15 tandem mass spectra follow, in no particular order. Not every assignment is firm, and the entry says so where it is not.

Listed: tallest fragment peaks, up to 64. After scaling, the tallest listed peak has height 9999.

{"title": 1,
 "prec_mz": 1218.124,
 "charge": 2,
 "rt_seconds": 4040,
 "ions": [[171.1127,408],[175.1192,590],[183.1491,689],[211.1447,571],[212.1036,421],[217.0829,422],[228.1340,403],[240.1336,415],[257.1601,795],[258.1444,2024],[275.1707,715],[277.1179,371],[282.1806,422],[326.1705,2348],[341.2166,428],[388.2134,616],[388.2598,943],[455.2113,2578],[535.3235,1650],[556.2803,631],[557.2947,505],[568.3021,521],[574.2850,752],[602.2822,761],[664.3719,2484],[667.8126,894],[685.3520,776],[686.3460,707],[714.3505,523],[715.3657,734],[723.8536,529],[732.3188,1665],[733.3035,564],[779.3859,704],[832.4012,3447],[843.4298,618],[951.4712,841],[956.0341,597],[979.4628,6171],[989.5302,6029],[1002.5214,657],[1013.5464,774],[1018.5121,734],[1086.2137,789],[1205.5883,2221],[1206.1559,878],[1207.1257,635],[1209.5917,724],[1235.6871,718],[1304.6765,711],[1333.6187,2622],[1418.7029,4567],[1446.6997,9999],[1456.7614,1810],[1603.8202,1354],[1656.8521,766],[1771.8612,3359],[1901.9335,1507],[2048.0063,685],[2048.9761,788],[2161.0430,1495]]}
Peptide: [Carbamidomethyl]-INDRFEFPEQLPLDEFLQK, probability 0.40; alternatively IND[Carbamidomethyl]RFEFPEQLPLDEFLQK, probability 0.25
The fragments leave the site open.
Peak assignments for the first candidate: 171.1127 = b1, 183.1491 = internal-LP-CO, 211.1447 = internal-LP, 257.1601 = a2, 258.1444 = y2-NH3, 275.1707 = y2, 277.1179 = internal-FE, 326.1705 = internal-PLD, 388.2598 = y3, 455.2113 = internal-PLDE, 535.3235 = y4, 556.2803 = b4, 602.2822 = internal-PLDEF, 664.3719 = y5, 685.3520 = b5-H2O, 715.3657 = internal-PLDEFL, 723.8536 = b11(2+), 779.3859 = y6, 832.4012 = b6, 951.4712 = a7, 979.4628 = b7, 989.5302 = y8, 1018.5121 = y16(2+), 1209.5917 = p-NH3(2+), 1333.6187 = b10, 1418.7029 = a11, 1446.6997 = b11, 1456.7614 = y12, 1603.8202 = y13, 1656.8521 = b13, 1771.8612 = b14, 2048.0063 = b16, 2161.0430 = b17

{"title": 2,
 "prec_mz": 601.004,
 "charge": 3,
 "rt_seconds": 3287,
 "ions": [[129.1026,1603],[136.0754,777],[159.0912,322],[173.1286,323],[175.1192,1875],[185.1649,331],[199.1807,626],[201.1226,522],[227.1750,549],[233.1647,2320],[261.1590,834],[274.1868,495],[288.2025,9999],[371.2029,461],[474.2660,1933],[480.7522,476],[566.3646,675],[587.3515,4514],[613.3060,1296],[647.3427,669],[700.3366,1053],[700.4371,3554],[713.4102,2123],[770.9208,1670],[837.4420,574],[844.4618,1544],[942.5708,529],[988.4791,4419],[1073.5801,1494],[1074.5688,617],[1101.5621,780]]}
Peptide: IFDVRN[Deamidated]GGQILIADLR, probability 0.90; alternatively IFDVRNGGQ[Deamidated]ILIADLR, probability 0.10
The fragments leave the site open.
Chemical formula: C80H133N23O24
Monoisotopic mass: 1799.9894 Da
Intensity explained: 76%
Peak assignments for the first candidate: 175.1192 = y1, 199.1807 = internal-IL-CO, 227.1750 = internal-IL, 233.1647 = a2, 261.1590 = b2, 288.2025 = y2, 371.2029 = internal-DVR, 474.2660 = y4, 587.3515 = y5, 700.4371 = y6, 713.4102 = y13(2+), 770.9208 = y14(2+), 844.4618 = y15(2+), 988.4791 = b9, 1101.5621 = b10

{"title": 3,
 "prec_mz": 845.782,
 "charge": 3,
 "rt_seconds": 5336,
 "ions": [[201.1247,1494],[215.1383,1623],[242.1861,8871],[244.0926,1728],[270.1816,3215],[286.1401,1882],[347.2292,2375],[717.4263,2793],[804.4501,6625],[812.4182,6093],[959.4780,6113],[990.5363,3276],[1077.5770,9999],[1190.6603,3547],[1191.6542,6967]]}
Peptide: [Carbamidomethyl]-LVEGLDQFTGEVISSVSELQSLK, probability 0.35
Peak assignments: 201.1247 = internal-IS, 242.1861 = a2, 244.0926 = internal-DQ, 270.1816 = b2, 286.1401 = internal-VEG, 347.2292 = y3, 717.4263 = y6, 804.4501 = y7, 812.4182 = b7, 959.4780 = b8, 990.5363 = y9, 1077.5770 = y10, 1190.6603 = y11

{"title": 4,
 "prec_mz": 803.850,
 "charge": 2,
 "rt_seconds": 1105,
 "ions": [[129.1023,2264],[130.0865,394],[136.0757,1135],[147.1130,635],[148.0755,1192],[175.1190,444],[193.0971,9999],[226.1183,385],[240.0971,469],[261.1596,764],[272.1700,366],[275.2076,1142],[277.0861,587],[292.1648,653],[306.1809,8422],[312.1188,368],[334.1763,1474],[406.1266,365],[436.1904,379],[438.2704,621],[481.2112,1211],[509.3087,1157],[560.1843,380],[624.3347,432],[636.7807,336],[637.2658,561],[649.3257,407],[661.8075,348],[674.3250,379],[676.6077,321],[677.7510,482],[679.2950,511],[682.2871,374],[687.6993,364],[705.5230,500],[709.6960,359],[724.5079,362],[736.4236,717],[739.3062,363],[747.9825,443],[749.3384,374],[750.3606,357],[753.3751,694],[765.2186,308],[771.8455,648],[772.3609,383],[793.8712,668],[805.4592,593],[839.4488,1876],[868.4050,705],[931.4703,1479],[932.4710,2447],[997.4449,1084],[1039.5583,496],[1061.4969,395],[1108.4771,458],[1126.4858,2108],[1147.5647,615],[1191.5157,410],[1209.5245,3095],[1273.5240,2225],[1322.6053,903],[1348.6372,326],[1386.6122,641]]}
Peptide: [Carbamidomethyl]-YLM[Oxidation]EEDEDAYKK, probability 0.85
Chemical formula: C69H103N15O27S
Monoisotopic mass: 1605.6869 Da
Intensity explained: 67%
Peak assignments: 129.1023 = y1-H2O, 130.0865 = y1-NH3, 136.0757 = immonium Y, 147.1130 = y1, 193.0971 = a1, 275.2076 = y2, 277.0861 = internal-M[Oxidation]E, 292.1648 = internal-YK, 306.1809 = a2, 334.1763 = b2, 406.1266 = internal-M[Oxidation]EE, 438.2704 = y3, 481.2112 = b3, 509.3087 = y4, 624.3347 = y5, 637.2658 = y10(2+), 753.3751 = y6, 771.8455 = p-CH4SO(2+), 868.4050 = y7, 997.4449 = y8, 1108.4771 = y9-H2O, 1126.4858 = y9, 1209.5245 = y10-CH4SO, 1273.5240 = y10, 1322.6053 = y11-CH4SO, 1386.6122 = y11

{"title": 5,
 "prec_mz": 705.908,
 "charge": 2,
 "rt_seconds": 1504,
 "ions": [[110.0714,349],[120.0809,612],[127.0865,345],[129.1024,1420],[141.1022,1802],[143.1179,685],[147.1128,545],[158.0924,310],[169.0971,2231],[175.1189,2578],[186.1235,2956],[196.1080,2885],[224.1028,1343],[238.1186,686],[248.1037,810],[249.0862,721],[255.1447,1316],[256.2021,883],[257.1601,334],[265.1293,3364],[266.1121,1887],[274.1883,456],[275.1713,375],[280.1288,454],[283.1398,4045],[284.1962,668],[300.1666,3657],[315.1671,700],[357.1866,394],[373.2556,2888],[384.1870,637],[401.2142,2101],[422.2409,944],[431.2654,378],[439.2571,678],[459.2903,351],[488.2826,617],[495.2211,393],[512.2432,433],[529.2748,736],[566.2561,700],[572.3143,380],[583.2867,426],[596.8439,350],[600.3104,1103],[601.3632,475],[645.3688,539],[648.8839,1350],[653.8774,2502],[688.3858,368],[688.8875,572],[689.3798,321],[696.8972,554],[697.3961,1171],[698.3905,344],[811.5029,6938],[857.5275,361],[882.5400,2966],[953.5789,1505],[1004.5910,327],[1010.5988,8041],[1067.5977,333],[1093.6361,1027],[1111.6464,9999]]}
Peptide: NK[Carbamidomethyl]TGAAPIIDVVR, probability 0.70; alternatively [Carbamidomethyl]-NKTGAAPIIDVVR, probability 0.05
The fragments leave the site open.
Peak assignments for the first candidate: 141.1022 = internal-AP-CO, 158.0924 = y1-NH3, 169.0971 = internal-AP, 175.1189 = y1, 257.1601 = y2-NH3, 274.1883 = y2, 283.1398 = b2-NH3, 300.1666 = b2, 373.2556 = y3, 384.1870 = b3-NH3, 401.2142 = b3, 439.2571 = internal-PIID, 488.2826 = y4, 512.2432 = b5-NH3, 529.2748 = b5, 572.3143 = a6, 583.2867 = b6-NH3, 600.3104 = b6, 601.3632 = y5, 648.8839 = y12(2+), 696.8972 = p-H2O(2+), 697.3961 = p-NH3(2+), 811.5029 = y7, 882.5400 = y8, 953.5789 = y9, 1010.5988 = y10, 1093.6361 = y11-H2O, 1111.6464 = y11

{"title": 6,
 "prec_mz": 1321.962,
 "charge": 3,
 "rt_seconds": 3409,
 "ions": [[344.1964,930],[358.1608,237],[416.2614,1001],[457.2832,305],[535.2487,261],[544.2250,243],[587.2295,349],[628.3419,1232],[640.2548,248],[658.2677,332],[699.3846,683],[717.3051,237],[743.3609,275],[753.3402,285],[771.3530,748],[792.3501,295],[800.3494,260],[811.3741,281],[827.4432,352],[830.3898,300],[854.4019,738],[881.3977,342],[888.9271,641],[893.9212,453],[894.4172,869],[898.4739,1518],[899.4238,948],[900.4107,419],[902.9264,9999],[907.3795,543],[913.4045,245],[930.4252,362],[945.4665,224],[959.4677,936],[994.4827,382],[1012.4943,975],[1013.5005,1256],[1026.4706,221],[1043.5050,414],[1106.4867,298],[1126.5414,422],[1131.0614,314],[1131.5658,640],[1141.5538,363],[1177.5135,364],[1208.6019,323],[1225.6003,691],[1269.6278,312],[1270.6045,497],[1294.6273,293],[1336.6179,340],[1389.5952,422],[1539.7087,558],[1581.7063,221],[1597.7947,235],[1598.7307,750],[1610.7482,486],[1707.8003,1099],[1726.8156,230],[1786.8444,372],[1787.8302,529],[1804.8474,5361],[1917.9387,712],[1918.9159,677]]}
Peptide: no peptide assigned

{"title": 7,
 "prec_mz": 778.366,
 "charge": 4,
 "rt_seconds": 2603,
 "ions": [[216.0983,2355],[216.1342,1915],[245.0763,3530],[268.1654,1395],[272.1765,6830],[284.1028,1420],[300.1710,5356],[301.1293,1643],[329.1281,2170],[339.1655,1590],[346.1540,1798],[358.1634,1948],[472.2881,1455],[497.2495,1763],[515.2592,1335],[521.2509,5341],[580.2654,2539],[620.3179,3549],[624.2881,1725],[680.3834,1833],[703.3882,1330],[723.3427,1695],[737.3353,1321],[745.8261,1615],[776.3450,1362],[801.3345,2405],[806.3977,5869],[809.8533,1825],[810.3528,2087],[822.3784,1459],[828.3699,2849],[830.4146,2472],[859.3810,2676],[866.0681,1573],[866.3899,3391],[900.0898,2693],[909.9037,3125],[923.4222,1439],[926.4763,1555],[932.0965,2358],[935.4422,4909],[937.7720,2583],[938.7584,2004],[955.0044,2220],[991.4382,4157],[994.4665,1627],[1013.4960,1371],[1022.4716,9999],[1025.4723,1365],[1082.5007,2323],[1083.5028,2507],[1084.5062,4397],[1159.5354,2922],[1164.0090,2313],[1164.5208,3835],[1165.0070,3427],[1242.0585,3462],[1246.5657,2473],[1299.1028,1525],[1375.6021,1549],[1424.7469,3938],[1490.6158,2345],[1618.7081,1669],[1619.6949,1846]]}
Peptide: LWNTLGVC[Carbamidomethyl]K[Carbamidomethyl]YTVQDESHSEWVSC[Carbamidomethyl]VR, probability 0.90
Chemical formula: C135H204N38O43S2
Monoisotopic mass: 3109.4386 Da
Intensity explained: 62%
Peak assignments: 216.0983 = internal-NT, 245.0763 = internal-DE, 272.1765 = a2, 300.1710 = b2, 301.1293 = internal-WN, 346.1540 = internal-C[Carbamidomethyl]K[Carbamidomethyl], 497.2495 = b4-H2O, 515.2592 = b4, 521.2509 = y4, 580.2654 = y9(2+), 620.3179 = y5, 745.8261 = y12(2+), 776.3450 = y18(3+), 801.3345 = y13-NH3(2+), 806.3977 = y6, 809.8533 = y13(2+), 810.3528 = y13(2+) isotope, 828.3699 = y20(3+), 859.3810 = y14(2+), 866.0681 = y21(3+), 909.9037 = y15(2+), 935.4422 = y7, 937.7720 = y23(3+), 991.4382 = y16(2+), 1022.4716 = y8, 1159.5354 = y9, 1164.0090 = y18(2+), 1164.5208 = y18(2+) isotope, 1242.0585 = y20(2+), 1246.5657 = y10, 1375.6021 = y11, 1490.6158 = y12, 1618.7081 = y13

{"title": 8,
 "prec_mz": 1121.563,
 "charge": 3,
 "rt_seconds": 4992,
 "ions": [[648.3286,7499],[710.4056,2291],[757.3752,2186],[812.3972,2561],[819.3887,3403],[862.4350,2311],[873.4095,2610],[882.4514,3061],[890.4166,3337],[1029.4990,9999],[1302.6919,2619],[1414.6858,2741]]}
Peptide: NVYEEIAAPIIDSAIQGYNGTIFAYGQTASGK picked at isotope +1, probability 0.60
Peak assignments: 648.3286 = y7, 819.3887 = b7, 873.4095 = b8-NH3, 890.4166 = b8, 1029.4990 = y10, 1414.6858 = y14

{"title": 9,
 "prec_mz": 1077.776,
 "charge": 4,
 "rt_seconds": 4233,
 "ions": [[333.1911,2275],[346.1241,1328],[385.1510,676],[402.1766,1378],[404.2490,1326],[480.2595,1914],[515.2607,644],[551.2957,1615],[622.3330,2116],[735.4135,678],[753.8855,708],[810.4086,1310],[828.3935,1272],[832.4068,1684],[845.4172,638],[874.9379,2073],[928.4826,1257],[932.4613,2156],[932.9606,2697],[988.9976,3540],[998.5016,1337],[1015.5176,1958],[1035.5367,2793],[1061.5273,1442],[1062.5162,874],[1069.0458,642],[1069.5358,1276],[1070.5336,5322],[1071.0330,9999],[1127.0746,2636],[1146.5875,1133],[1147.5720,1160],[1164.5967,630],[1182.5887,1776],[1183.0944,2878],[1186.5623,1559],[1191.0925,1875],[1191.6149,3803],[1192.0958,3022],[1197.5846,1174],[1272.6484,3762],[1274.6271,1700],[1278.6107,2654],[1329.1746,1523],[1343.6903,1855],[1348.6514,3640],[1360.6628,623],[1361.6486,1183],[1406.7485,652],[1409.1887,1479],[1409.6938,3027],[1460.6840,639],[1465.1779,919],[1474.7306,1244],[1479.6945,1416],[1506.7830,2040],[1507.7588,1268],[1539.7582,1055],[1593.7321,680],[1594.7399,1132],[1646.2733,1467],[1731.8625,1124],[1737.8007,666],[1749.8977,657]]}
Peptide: GLVQNDFAGISEEQC[Carbamidomethyl]LYQIYIDELYGGLQRPSEDEKK picked at isotope +3, probability 0.85
Chemical formula: C189H290N48O65S
Monoisotopic mass: 4304.0583 Da
Intensity explained: 56%
Peak assignments: 346.1241 = internal-SEE, 404.2490 = y3, 753.8855 = y13(2+), 810.4086 = y14(2+), 828.3935 = b8-NH3, 832.4068 = y7, 845.4172 = b8, 874.9379 = y15(2+), 932.4613 = y16(2+), 932.9606 = y16(2+) isotope, 988.9976 = y17(2+), 998.5016 = b10-NH3, 1015.5176 = b10, 1061.5273 = y18-H2O(2+), 1070.5336 = y18(2+), 1071.0330 = y18(2+) isotope, 1127.0746 = y19(2+), 1182.5887 = y20-NH3(2+), 1183.0944 = y20-NH3(2+) isotope, 1191.0925 = y20(2+), 1272.6484 = y21(2+), 1329.1746 = y22(2+), 1343.6903 = y12, 1360.6628 = b13, 1409.1887 = y23(2+), 1409.6938 = y23(2+) isotope, 1506.7830 = y13, 1593.7321 = y26-NH3(2+), 1731.8625 = y15-NH3

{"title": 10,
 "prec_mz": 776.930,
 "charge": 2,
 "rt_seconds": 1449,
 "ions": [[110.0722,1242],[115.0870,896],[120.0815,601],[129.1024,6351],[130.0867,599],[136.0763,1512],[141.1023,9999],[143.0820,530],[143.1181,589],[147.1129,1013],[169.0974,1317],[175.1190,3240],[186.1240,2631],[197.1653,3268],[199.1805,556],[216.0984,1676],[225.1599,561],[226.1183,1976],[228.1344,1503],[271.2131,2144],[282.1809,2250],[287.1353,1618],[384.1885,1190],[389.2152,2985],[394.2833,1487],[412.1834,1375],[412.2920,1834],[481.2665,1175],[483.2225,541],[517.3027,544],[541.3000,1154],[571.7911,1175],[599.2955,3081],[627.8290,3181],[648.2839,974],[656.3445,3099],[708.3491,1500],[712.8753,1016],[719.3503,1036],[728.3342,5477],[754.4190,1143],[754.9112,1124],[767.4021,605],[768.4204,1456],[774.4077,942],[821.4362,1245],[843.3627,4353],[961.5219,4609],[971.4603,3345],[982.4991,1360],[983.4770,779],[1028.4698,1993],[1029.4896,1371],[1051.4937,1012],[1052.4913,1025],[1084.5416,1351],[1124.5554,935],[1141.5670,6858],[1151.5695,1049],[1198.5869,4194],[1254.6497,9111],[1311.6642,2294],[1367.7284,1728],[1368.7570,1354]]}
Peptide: [Carbamidomethyl]-KIIGLKDEFYNR, probability 0.65; alternatively K[Carbamidomethyl]IIGLKDEFYNR, probability 0.20
The fragments leave the site open.
Peak assignments for the first candidate: 120.0815 = immonium F, 136.0763 = immonium Y, 175.1190 = y1, 186.1240 = b1, 271.2131 = a2, 282.1809 = b2-NH3, 394.2833 = b3-H2O, 412.2920 = b3, 599.2955 = y4, 627.8290 = y10(2+), 728.3342 = y5, 768.4204 = p-NH3(2+), 843.3627 = y6, 971.4603 = y7, 1084.5416 = y8, 1141.5670 = y9, 1254.6497 = y10, 1367.7284 = y11

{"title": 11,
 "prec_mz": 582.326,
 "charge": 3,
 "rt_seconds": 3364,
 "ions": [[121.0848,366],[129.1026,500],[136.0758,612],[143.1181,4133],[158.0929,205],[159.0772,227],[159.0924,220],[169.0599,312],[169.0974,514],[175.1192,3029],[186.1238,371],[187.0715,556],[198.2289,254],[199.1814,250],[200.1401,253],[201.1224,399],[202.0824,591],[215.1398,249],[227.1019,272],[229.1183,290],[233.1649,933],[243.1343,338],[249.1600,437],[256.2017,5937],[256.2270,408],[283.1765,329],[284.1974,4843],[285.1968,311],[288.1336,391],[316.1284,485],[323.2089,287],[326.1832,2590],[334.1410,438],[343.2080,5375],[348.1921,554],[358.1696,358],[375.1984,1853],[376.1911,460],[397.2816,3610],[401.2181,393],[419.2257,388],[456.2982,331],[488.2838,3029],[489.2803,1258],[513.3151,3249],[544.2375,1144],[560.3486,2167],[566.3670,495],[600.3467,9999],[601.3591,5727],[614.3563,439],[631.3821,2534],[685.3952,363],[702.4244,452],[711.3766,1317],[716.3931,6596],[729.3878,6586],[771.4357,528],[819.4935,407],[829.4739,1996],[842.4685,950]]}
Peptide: [Carbamidomethyl]-LLIYAASNLESGIPAR, probability 0.70
Peak assignments: 136.0758 = immonium Y, 143.1181 = a1, 158.0929 = y1-NH3, 159.0772 = internal-AS, 169.0974 = internal-PA, 175.1192 = y1, 202.0824 = internal-SN, 215.1398 = internal-LE-CO, 243.1343 = internal-LE, 256.2017 = a2, 284.1974 = b2, 326.1832 = y3-NH3, 343.2080 = y3, 348.1921 = internal-IYA, 397.2816 = b3, 456.2982 = y4, 513.3151 = y5, 560.3486 = b4, 600.3467 = y6, 631.3821 = b5, 702.4244 = b6, 711.3766 = y7-H2O, 729.3878 = y7, 771.4357 = b7-H2O, 842.4685 = y8

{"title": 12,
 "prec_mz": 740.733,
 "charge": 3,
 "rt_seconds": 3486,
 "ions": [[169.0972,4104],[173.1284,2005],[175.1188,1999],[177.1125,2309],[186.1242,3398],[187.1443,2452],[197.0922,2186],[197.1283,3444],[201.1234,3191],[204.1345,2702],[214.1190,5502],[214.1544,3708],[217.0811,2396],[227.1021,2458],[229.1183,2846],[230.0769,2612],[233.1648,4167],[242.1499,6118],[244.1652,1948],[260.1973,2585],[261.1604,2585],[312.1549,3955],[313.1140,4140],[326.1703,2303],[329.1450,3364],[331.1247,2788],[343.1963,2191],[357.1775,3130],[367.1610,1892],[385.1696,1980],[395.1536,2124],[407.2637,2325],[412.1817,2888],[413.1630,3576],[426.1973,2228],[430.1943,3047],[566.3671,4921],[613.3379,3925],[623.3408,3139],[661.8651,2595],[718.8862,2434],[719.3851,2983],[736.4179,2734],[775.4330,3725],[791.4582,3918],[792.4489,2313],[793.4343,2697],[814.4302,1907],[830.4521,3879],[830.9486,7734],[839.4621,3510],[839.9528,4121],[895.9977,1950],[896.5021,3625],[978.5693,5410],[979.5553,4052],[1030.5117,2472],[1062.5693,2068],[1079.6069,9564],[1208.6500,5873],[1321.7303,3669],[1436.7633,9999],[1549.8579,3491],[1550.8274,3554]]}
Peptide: VNDTIQIDLETGK[Carbamidomethyl]ITDFIK, probability 0.70
Peak assignments: 186.1242 = a2, 197.0922 = b2-NH3, 201.1234 = internal-ID-CO, 204.1345 = y3(2+), 214.1190 = b2, 214.1544 = internal-IQ-CO, 217.0811 = internal-DT, 229.1183 = internal-ID, 230.0769 = internal-ND, 233.1648 = internal-FI-CO, 242.1499 = internal-IQ, 260.1973 = y2, 261.1604 = internal-FI, 313.1140 = internal-NDT-H2O, 329.1450 = b3, 331.1247 = internal-NDT, 343.1963 = internal-TIQ, 357.1775 = internal-QID, 407.2637 = y3, 412.1817 = b4-H2O, 413.1630 = b4-NH3, 430.1943 = b4, 623.3408 = y5, 718.8862 = y12(2+), 719.3851 = y6-NH3, 736.4179 = y6, 775.4330 = y13(2+), 830.4521 = y14-H2O(2+), 830.9486 = y14-NH3(2+), 839.4621 = y14(2+), 895.9977 = y15(2+), 896.5021 = y15(2+) isotope, 978.5693 = y8, 1062.5693 = y9-NH3, 1079.6069 = y9, 1208.6500 = y10, 1321.7303 = y11, 1436.7633 = y12, 1549.8579 = y13

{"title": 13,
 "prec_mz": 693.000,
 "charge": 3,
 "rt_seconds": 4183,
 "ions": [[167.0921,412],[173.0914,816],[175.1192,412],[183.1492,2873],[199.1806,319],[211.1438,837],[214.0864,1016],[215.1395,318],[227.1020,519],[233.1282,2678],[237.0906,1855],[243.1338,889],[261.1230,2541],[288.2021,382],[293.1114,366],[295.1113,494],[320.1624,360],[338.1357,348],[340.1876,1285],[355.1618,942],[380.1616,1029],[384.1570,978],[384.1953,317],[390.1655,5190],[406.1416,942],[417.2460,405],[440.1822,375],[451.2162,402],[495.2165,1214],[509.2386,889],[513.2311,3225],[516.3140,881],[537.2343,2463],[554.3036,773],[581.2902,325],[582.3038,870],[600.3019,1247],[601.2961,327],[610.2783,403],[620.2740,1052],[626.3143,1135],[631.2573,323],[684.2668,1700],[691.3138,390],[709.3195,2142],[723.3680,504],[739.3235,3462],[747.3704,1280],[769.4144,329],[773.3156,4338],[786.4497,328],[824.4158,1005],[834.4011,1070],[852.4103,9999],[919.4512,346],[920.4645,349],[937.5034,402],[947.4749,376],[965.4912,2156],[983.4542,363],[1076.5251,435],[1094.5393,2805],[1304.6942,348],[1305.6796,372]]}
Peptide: TN[Ammonia-loss]GKEPELLEPIPYEFM[Oxidation]A, probability 0.65
Peak assignments: 173.0914 = y2-CH4SO, 183.1492 = internal-PI-CO, 211.1438 = internal-PI, 215.1395 = internal-EL-CO, 227.1020 = internal-EP, 233.1282 = internal-PY-CO, 237.0906 = y2, 243.1338 = internal-EL, 261.1230 = internal-PY, 293.1114 = internal-YE, 295.1113 = internal-FM[Oxidation], 320.1624 = y3-CH4SO, 340.1876 = internal-PEL, 384.1570 = y3, 384.1953 = b4, 390.1655 = internal-PYE, 440.1822 = internal-YEF, 495.2165 = b5-H2O, 513.2311 = b5, 537.2343 = internal-PYEF, 600.3019 = internal-PIPYE, 610.2783 = b6, 684.2668 = internal-PYEFM[Oxidation], 709.3195 = y6-CH4SO, 739.3235 = b7, 747.3704 = internal-PIPYEF, 773.3156 = y6, 824.4158 = a8, 834.4011 = b8-H2O, 852.4103 = b8, 919.4512 = y8-CH4SO, 937.5034 = a9, 947.4749 = b9-H2O, 965.4912 = b9, 983.4542 = y8, 1076.5251 = b10-H2O, 1094.5393 = b10, 1304.6942 = b12

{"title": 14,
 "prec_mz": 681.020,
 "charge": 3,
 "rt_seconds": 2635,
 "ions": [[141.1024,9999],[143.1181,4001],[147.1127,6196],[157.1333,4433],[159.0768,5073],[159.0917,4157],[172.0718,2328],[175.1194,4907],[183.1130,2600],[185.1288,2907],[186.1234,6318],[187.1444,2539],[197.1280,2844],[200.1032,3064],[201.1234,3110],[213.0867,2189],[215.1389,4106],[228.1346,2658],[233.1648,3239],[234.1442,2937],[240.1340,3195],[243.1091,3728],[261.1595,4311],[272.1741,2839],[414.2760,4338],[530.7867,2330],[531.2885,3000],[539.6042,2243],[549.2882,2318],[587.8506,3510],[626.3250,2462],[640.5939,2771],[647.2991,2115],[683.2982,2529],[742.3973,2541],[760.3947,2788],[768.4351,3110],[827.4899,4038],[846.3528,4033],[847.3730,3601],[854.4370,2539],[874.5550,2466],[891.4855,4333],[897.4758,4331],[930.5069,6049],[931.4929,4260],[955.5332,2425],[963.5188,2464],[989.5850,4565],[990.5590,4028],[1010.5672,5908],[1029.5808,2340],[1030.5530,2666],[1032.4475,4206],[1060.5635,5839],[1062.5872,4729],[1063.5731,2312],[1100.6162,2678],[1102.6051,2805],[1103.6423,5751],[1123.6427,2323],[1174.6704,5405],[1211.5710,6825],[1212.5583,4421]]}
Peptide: TGETGIEETILEGH[Carbamidomethyl]LGVTK, probability 0.35
Peak assignments: 147.1127 = y1, 159.0768 = b2, 768.4351 = y7, 897.4758 = y8, 1010.5672 = y9, 1123.6427 = y10

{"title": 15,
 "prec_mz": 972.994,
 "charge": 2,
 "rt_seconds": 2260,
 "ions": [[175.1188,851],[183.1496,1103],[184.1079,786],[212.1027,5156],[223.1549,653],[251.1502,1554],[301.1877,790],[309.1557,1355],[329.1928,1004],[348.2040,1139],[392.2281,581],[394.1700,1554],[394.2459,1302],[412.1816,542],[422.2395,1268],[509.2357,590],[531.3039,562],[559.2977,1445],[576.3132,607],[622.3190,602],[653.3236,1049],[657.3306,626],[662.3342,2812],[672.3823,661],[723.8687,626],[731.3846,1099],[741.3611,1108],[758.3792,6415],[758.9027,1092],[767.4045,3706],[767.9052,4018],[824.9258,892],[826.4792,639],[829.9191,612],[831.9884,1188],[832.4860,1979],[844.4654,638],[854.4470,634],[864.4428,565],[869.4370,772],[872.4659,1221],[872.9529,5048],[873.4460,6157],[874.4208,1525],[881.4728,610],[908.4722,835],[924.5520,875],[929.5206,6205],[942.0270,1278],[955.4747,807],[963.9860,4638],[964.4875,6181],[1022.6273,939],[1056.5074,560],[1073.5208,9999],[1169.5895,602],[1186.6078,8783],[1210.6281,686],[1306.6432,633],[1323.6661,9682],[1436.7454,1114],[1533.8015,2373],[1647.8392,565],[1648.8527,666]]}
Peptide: EAPNPIHLTVDTSLQN[Ammonia-loss]GR, probability 0.50; alternatively EAPNPIHLTVDTSLQ[Ammonia-loss]NGR, probability 0.20
The fragments leave the site open.
Peak assignments for the first candidate: 175.1188 = y1, 184.1079 = internal-PN-CO, 212.1027 = internal-PN, 223.1549 = internal-IH-CO, 251.1502 = internal-IH, 309.1557 = internal-PNP, 348.2040 = internal-PIH, 394.1700 = b4-H2O, 412.1816 = b4, 422.2395 = internal-PNPI, 509.2357 = b5, 559.2977 = internal-PNPIH, 622.3190 = b6, 657.3306 = y6, 662.3342 = y12(2+), 672.3823 = internal-PNPIHL, 741.3611 = b7-H2O, 758.3792 = y7, 767.4045 = y14(2+), 767.9052 = y14(2+) isotope, 844.4654 = a8, 854.4470 = b8-H2O, 864.4428 = y16-NH3(2+), 872.4659 = b8, 872.9529 = y16(2+), 908.4722 = y17(2+), 963.9860 = p-H2O(2+), 964.4875 = p-NH3(2+), 1073.5208 = y10, 1169.5895 = b11-H2O, 1186.6078 = y11, 1306.6432 = y12-NH3, 1323.6661 = y12, 1436.7454 = y13, 1533.8015 = y14, 1647.8392 = y15, 1648.8527 = y15 isotope

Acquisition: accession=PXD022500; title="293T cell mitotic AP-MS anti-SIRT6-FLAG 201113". The analysed material came from Homo sapiens. The sample: strain: HEK293T; material: cells; treatment: paclitaxel (mitotic arrest); time: mitosis; medium: DMEM with 10% fetal bovine serum; extract: anti-FLAG immunoprecipitation, in-gel digest. Cleaved with trypsin. For these measurements the instrument was Q Exactive HF and fragmentation was done by HCD.